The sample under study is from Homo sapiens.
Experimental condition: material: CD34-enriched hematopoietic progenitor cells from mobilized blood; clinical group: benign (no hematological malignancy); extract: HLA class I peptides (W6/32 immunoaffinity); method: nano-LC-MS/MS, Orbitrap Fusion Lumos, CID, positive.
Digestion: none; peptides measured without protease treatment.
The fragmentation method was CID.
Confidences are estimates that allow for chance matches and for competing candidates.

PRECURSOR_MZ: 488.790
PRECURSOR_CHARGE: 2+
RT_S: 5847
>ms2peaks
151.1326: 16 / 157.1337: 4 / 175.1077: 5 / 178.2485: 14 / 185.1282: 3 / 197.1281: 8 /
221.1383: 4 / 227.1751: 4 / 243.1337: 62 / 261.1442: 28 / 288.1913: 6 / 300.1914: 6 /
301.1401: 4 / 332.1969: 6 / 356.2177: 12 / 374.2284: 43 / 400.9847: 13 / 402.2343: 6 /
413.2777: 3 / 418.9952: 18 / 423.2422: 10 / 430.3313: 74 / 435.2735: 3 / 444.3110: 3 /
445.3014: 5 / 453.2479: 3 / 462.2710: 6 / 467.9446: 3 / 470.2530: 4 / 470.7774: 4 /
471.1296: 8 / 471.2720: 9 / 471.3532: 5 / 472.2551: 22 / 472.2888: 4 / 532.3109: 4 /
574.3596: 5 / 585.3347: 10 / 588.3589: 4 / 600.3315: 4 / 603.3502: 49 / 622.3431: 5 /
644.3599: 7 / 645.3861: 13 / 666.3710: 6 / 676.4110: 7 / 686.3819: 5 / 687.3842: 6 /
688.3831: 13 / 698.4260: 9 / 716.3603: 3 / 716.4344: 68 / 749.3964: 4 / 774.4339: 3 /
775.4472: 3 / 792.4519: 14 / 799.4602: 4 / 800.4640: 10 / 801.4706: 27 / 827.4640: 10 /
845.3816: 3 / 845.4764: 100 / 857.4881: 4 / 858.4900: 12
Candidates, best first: {"ALFGTILEL": 0.99}
PTMs: none | Elemental formula: C47H77N9O13 | Matched intensity: 55% | Bond coverage: 6 of 8 | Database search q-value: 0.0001 | Source protein: Guanine nucleotide-binding protein subunit alpha-15 (GNA15, P30679) | Taxon: Homo sapiens | Residues whose order the peaks leave open: A1-L2, T5-I6
Fragment ions:
261.1442	y2
374.2284	y3
588.3589	y5
645.3861	y6
792.4519	y7
185.1282	b2
332.1969	b3
603.3502	b6
716.4344	b7
845.4764	b8
243.1337	y2-H2O
356.2177	y3-H2O
774.4339	y7-H2O
472.2551	b5-H2O
585.3347	b6-H2O
698.4260	b7-H2O
827.4640	b8-H2O
157.1337	a2
227.1751	internal IL